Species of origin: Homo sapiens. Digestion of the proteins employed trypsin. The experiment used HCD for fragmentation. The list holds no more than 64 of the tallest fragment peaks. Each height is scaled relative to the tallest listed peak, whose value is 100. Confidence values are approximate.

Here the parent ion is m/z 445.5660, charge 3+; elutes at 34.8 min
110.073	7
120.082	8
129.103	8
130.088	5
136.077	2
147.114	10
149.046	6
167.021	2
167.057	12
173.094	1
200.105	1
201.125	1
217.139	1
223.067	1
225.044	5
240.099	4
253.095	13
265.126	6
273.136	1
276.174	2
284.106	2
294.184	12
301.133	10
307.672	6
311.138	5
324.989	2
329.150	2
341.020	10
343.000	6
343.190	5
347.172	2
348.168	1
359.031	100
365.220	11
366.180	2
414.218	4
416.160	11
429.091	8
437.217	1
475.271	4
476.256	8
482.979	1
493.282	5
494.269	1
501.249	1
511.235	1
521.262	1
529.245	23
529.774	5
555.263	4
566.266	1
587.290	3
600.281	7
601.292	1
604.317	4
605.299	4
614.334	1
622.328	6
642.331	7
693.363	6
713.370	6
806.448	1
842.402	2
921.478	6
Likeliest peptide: LYHDIAQ[Deamidated]QAFK (high, 95%)
Modified residues: deamidation on Q7 | Molecular formula: C62H91N15O18 | Intensity explained: 43% | Bond coverage: 9 of 10 | From protein: Eukaryotic translation initiation factor 3 subunit A (EIF3A, Q14152) | Position in protein: 173-183 | Precursor neutral mass: 1333.676 Da
Peak assignments: 529.245 is b4, 294.184 is y2, 365.220 is y3, 416.160 is int YHD, 147.114 is y1, 120.082 is Imm-F, 129.103 is y1-H2O, 476.256 is y4-NH3, 642.331 is b5, 110.073 is Imm-H, 713.370 is b6, 622.328 is y5, 693.363 is y6, 265.126 is b4(2+), 921.478 is y8, 493.282 is y4, 529.774 is y9(2+), 130.088 is y1-NH3, 414.218 is b3, 605.299 is y5-NH3, 475.271 is y4-H2O, 136.077 is Imm-Y, 276.174 is y2-H2O, 329.150 is int AQ[Deamidated]Q, 347.172 is int QAF, 366.180 is int HDI, 501.249 is a4, 806.448 is y7, 437.217 is int HDIA, 511.235 is b4-H2O, 614.334 is a5, 521.262 is b9(2+)